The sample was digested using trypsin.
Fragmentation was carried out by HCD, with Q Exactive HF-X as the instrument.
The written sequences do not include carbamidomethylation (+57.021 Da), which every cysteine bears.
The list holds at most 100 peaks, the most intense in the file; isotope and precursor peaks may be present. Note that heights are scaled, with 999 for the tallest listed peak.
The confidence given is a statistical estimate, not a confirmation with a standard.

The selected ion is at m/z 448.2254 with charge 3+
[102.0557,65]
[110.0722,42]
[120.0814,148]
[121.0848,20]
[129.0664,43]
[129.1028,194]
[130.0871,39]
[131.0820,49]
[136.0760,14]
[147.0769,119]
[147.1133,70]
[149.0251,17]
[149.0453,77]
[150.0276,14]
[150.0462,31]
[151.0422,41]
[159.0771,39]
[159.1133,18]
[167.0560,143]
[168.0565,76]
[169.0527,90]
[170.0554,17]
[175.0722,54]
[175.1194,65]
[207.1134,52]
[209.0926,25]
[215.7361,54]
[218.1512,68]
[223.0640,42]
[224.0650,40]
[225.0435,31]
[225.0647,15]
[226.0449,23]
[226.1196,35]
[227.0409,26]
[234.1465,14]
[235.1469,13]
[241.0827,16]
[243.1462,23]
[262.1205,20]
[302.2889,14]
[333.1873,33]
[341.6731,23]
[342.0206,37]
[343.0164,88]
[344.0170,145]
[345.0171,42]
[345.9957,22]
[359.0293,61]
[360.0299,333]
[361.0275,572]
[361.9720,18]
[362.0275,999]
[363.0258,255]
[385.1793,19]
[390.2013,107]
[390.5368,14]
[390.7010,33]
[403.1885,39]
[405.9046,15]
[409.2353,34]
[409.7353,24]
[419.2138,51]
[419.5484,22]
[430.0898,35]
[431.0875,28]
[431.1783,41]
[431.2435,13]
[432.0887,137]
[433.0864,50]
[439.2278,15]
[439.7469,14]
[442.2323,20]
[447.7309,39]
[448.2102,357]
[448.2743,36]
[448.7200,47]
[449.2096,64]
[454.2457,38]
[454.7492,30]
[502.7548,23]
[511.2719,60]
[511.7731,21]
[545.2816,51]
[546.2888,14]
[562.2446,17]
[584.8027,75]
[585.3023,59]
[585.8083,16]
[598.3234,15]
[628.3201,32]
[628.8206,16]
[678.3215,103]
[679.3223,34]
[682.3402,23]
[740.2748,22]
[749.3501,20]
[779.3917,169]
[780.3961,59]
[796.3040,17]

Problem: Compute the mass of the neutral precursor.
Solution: 1341.654 Da, found by subtracting 1.00728 from the m/z and multiplying the difference by 3.

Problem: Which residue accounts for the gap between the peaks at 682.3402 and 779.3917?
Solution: Observed 97.0515, residue mass 97.0528, matched to proline (P).

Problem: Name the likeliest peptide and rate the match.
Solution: SSFNKPHNQQR
Confidence: confident, 99%
Other contenders: nothing close

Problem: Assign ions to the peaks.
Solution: 110.0722 (imm(H)), 120.0814 (imm(F)), 121.0848 (imm(F) isotope), 147.0769 (a2), 175.0722 (b2), 175.1194 (y1), 341.6731 (y5++), 390.2013 (y6++), 390.7010 (y6++ isotope), 419.2138 (y10+++), 419.5484 (y10+++ isotope), 431.2435 (y3), 454.2457 (y7++), 454.7492 (y7++ isotope), 502.7548 (y8-NH3++), 511.2719 (y8++), 511.7731 (y8++ isotope), 545.2816 (y4), 546.2888 (y4 isotope), 584.8027 (y9++), 585.3023 (y9++ isotope), 585.8083 (y9++ 2nd isotope), 628.3201 (y10++), 628.8206 (y10++ isotope), 682.3402 (y5), 779.3917 (y6), 780.3961 (y6 isotope)